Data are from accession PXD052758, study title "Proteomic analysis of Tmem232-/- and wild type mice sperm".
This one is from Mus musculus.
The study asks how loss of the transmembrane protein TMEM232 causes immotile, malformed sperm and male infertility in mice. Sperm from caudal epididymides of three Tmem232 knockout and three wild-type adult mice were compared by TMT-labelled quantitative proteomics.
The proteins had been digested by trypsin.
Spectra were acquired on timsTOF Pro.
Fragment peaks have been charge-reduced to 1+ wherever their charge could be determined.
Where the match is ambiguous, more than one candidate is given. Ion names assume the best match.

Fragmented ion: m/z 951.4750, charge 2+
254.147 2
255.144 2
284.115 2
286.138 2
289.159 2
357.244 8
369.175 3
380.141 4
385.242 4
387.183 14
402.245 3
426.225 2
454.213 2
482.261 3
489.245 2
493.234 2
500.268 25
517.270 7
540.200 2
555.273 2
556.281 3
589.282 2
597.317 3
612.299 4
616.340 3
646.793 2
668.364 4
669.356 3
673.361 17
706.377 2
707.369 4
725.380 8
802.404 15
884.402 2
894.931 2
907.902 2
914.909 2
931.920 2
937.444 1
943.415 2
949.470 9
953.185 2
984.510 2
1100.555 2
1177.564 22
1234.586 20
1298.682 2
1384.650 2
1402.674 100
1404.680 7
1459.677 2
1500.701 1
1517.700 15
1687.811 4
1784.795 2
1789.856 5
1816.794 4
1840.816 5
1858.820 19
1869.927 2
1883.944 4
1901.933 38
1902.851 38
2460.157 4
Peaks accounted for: 289.159 -> y2 +NR | 402.245 -> y3 +I | 517.270 -> y4 +D | 616.340 -> y5 +V | 673.361 -> y6 +G | 802.404 -> y7 +E | 949.470 -> y8 +F | 1177.564 -> y10 +PM | 589.282 -> y10++ | 1234.586 -> y11 +G | 1402.674 -> y13 +PA | 1517.700 -> y14 +D | 1687.811 -> y16 +GL | 894.931 -> y17++ +T | 385.242 -> b4 | 500.268 -> b5 +D | 597.317 -> b6 +P | 668.364 -> b7 +A | 725.380 -> b8 +G | 1500.701 -> b15 | 254.147 -> b3-H2O | 482.261 -> b5-H2O | 707.369 -> b8-H2O | 1901.933 -> prec | 286.138 -> internal GLD | 454.213 -> internal PAGPM
Shortlist:
- ITGLDPAGPMFEGVDINR: 0.99
Modified residues: none | Formula: C83H132N22O27S | Matched intensity: 65% | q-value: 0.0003 | From protein: Endothelial lipase (Lipg, Q9WVG5) | Residues: 189-206 | Measured neutral mass: 1900.935 Da